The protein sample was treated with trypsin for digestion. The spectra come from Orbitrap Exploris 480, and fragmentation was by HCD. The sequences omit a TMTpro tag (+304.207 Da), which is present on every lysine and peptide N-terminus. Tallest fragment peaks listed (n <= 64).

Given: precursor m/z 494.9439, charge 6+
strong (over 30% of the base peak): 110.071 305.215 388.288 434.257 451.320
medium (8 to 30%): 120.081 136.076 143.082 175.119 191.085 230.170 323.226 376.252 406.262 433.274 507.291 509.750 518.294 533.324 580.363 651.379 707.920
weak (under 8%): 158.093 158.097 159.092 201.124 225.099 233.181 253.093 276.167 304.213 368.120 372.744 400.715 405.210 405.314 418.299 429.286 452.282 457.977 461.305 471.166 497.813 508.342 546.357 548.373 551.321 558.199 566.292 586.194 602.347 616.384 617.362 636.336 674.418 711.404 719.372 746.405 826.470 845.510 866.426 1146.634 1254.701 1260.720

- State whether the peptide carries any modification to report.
  No modifications to list.

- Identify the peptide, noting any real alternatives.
  EVSMDDHKLSLDELHRK
How sure: 99%

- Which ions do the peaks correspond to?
  110.07: H immonium | 434.26: b1 | 305.22: whole tag | 451.32: y1 | 406.26: a1 | 533.32: b2 | 651.38: y8++ | 707.92: y9++ | 551.32: y6++ | 616.38: y10+++ | 372.74: y3++ | 866.43: b5 | 429.29: y4++ | 602.35: b3-H2O | 368.12: internal-DDH | 304.21: y2++

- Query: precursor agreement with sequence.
  Using the theoretical m/z of 494.9459, one obtains an error of -4.1 ppm.

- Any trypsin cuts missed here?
  2, namely after K8 and R16.